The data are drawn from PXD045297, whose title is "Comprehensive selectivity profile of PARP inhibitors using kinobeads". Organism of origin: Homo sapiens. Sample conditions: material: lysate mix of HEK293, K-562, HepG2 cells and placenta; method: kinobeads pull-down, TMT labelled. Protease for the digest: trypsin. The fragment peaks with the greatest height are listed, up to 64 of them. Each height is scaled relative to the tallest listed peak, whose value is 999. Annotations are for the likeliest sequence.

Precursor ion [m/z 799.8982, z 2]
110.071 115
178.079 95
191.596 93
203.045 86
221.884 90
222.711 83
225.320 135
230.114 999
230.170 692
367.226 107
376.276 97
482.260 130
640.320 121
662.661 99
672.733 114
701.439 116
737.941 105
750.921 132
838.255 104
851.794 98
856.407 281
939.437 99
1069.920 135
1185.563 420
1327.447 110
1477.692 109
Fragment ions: 110.071: imm. H, 230.114: y2, 230.170: tag ion, 367.226: b1, 482.260: b2, 640.320: b4, 856.407: b6, 939.437: b7-18, 1185.563: b9
Potential peptides:
1. [TMT6plex]-HDSATDTIDIAPN [99%]
Mods: a TMT 6/10/11-plex tag on the N-terminus
Monoisotopic mass: 1597.7787 Da
Precursor mass error: +2.0 ppm
Share of listed intensity explained: 62%
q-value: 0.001
Protein: TGF-beta receptor type-1 (TGFBR1, P36897)
Precursor neutral mass: 1597.782 Da
Stretches of unproven order: S3-A4, T5-D6, T7-D9, I10-A11, P12-N13